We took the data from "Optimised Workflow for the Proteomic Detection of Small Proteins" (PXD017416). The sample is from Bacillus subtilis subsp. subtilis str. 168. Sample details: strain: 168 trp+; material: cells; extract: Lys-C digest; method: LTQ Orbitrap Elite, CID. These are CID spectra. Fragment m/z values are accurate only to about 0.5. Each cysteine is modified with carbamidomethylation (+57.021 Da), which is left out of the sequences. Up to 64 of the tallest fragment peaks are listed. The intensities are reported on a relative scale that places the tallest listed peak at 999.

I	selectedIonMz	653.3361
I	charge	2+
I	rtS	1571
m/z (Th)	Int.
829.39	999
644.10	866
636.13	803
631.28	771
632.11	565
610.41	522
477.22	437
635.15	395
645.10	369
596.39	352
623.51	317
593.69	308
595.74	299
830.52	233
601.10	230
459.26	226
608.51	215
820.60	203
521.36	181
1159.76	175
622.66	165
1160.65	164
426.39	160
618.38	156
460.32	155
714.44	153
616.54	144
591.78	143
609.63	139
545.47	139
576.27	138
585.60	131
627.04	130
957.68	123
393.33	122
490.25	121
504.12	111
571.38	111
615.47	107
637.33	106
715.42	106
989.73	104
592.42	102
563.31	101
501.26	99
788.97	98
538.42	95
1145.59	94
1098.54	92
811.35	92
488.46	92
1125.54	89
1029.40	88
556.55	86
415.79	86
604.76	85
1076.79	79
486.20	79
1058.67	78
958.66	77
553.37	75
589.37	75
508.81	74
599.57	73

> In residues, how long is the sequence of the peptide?
11 residues long.

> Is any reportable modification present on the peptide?
Modifications to report: none.

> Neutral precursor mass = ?
1304.658 Da, where the mass equals 2 times (m/z − 1.00728).

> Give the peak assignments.
477.22 is y4, 592.42 is y5 +D, 820.60 is y7 +VE, 545.47 is y9^2+ +LR, 486.20 is b4, 585.60 is b5 +V, 714.44 is b6 +E, 829.39 is b7 +D, 957.68 is b8 +Q, 1058.67 is b9 +T, 1159.76 is b10 +T, 459.26 is y4-18, 644.10 is p-18^2+, 830.52 is b7 isotope

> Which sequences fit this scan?
* DTLRVEDQTTK (99%)

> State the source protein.
UPF0354 protein YtpQ (ytpQ, O34496), residues 30 to 40.

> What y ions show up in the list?
y4, y5, y7 and y9.

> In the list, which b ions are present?
b4, b5, b6, b7, b8, b9 and b10.

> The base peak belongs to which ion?
For m/z 829.39, the assignment is b7: the first 7 residues (DTLRVED), charge 1+.